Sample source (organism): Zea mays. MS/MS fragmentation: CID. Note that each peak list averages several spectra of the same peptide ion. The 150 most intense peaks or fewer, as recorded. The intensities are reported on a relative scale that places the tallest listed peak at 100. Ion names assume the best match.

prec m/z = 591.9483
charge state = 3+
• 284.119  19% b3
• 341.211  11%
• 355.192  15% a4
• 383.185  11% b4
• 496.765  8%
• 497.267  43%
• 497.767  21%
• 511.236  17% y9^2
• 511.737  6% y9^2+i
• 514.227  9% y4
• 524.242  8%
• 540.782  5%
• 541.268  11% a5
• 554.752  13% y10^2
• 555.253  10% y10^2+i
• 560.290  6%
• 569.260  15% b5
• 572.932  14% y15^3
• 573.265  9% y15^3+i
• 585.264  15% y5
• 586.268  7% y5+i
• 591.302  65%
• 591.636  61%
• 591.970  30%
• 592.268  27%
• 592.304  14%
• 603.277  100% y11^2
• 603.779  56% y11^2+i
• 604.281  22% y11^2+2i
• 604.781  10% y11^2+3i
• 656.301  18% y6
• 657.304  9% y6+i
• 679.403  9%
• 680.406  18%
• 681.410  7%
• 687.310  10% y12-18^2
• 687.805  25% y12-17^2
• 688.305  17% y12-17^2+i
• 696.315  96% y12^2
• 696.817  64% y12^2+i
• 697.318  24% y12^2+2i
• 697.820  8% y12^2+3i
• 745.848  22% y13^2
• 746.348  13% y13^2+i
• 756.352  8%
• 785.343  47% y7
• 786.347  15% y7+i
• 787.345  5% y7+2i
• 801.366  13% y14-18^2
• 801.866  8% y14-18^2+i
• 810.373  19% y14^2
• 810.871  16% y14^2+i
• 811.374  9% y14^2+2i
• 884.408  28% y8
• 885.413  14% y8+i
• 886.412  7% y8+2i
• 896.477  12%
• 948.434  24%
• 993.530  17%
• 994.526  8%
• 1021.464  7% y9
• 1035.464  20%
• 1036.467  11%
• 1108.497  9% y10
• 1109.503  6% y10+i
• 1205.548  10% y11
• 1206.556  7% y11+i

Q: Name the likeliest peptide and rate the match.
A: GPEVWPSHVEAAHSDR
Estimated probability: 0.99